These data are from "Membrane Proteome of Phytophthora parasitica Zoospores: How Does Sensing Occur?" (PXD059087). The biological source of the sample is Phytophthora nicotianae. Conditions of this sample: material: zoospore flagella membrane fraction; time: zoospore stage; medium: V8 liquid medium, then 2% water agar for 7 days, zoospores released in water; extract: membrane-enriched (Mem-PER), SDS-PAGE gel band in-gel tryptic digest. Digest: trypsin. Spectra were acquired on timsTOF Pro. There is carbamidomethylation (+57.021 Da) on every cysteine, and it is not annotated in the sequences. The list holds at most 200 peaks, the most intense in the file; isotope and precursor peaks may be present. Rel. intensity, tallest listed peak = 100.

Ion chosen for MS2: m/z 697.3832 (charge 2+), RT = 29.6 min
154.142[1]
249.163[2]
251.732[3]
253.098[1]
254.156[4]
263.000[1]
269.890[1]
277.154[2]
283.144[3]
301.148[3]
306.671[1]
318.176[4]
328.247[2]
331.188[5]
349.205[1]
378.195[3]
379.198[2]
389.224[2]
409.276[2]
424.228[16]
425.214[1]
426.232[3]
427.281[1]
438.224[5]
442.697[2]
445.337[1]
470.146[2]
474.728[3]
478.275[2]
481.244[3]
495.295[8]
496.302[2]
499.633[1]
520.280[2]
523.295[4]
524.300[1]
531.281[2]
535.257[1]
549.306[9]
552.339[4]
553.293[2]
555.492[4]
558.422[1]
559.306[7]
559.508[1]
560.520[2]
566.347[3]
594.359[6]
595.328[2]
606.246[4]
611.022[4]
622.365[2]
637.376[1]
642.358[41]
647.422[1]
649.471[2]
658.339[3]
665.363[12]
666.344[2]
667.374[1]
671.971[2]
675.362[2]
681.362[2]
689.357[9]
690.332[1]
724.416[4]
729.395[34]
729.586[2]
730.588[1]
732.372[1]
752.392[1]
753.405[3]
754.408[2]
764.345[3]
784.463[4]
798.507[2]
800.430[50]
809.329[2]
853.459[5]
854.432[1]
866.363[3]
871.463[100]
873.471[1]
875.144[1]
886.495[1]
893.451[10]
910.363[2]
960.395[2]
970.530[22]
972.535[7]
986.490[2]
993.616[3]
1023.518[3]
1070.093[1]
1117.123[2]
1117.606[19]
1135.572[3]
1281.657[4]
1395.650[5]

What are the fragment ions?
m/z 642.36: y5
m/z 729.40: y6 +S
m/z 800.43: y7 +A
m/z 871.46: y8 +A
m/z 970.53: y9 +V
m/z 1117.61: y10 +F
m/z 559.31: y10 2+
m/z 277.15: b2 +LY
m/z 424.23: b3 +F
m/z 523.30: b4 +V
m/z 665.36: b6 +AA
m/z 752.39: b7 +S
m/z 853.46: y8-H2O
m/z 854.43: y8-NH3
m/z 249.16: a2
m/z 495.30: a4
m/z 637.38: a6
m/z 481.24: YFVA internal
m/z 496.30: a4 M+1
m/z 524.30: b4 M+1

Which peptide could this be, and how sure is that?
* LYFVAASPEQIR: 0.99